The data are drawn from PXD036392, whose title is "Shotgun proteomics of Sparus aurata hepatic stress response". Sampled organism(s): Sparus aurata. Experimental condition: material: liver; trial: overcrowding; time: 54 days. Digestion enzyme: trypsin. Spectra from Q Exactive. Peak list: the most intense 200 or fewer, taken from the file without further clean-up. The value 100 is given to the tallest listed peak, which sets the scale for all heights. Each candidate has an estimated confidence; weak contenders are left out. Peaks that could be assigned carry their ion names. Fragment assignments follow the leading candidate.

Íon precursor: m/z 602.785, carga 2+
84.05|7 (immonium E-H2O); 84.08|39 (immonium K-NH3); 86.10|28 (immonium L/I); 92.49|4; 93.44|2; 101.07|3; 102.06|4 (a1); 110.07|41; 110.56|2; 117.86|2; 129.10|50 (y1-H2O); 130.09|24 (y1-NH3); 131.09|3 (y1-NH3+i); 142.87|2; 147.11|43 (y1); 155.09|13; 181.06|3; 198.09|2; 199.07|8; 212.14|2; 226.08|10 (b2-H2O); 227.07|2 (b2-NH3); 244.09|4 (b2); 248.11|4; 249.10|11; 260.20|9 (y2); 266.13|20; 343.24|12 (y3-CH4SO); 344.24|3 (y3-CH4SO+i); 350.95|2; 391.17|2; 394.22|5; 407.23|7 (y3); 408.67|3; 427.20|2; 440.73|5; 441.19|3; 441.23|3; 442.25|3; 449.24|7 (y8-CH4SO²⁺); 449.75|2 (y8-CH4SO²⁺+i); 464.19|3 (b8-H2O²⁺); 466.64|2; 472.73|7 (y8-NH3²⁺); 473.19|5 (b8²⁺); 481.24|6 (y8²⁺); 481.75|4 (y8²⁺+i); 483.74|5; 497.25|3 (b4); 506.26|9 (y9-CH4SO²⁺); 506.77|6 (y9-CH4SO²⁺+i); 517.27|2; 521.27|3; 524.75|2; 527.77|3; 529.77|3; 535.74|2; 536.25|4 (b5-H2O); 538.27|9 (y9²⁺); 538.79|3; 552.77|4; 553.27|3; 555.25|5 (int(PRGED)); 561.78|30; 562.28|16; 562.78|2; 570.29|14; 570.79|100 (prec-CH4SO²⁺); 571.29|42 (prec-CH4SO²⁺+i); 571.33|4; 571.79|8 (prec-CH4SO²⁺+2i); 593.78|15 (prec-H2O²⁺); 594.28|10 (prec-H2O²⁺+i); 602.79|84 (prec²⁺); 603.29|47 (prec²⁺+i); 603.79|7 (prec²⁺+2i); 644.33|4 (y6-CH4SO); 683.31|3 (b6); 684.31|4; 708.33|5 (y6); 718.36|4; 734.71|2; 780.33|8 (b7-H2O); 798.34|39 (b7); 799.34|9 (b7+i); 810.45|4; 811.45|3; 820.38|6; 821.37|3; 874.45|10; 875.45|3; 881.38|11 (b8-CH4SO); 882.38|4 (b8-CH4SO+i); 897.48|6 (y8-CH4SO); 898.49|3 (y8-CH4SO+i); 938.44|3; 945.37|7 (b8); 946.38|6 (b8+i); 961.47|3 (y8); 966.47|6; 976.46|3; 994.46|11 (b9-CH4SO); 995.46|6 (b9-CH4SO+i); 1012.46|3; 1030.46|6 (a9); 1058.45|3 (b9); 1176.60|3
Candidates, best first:
1) ENPRGEDM(ox)IK - 0.45
2) ENPRGEDIM(ox)K - 0.30
The order of two neighbouring residues is in doubt.
Precursor neutral mass: 1203.555 Da